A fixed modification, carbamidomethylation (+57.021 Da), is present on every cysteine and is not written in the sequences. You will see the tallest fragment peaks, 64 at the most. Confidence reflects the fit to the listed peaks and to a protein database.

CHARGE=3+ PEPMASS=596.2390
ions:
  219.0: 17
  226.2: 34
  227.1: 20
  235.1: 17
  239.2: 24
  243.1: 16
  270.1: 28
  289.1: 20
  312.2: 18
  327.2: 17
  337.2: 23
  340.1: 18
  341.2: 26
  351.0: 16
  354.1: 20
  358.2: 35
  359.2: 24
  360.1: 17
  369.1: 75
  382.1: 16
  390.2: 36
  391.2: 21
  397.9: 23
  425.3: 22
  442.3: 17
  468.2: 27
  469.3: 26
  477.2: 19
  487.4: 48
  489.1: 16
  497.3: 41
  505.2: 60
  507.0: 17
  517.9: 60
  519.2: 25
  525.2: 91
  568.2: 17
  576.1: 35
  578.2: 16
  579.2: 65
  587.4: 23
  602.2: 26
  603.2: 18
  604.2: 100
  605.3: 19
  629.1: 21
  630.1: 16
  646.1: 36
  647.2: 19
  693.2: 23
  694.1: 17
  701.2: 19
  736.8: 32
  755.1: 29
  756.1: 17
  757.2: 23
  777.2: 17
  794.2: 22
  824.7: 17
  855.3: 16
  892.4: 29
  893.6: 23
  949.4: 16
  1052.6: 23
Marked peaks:
- 390.2: y3 +TNR
- 517.9: y4 +Q
- 646.1: y5 +Q
- 777.2: y6 +M
- 892.4: y7 +D
- 507.0: b5
- 578.2: b6 +A
- 693.2: b7 +D
- 489.1: b5-H2O
- 289.1: y2 or b3
- 647.2: y5 M+1
Sequences that fit:
  AGCSMADMADMQQTNR: 0.99
Calculated monoisotopic mass: 1785.6903 Da
Backbone bonds with an ion: 8 of 15
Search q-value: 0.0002
From protein: Quinolinate synthase (nadA, Q9KWZ1)
Protein's organism: Bacillus subtilis
Precursor neutral mass: 1785.695 Da
Order taken from the database: A1-M5, M8-A9, T14-R16

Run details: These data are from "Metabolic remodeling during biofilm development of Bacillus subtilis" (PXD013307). The analysed material came from Bacillus subtilis subsp. subtilis NCIB 3610 = ATCC 6051 = DSM 10. The sample: strain: NCIB 3610; material: pellicle biofilm cells; time: 28 h. Digestion: trypsin. Fragmentation = HCD. MS2 resolution: low (0.5 m/z tolerance).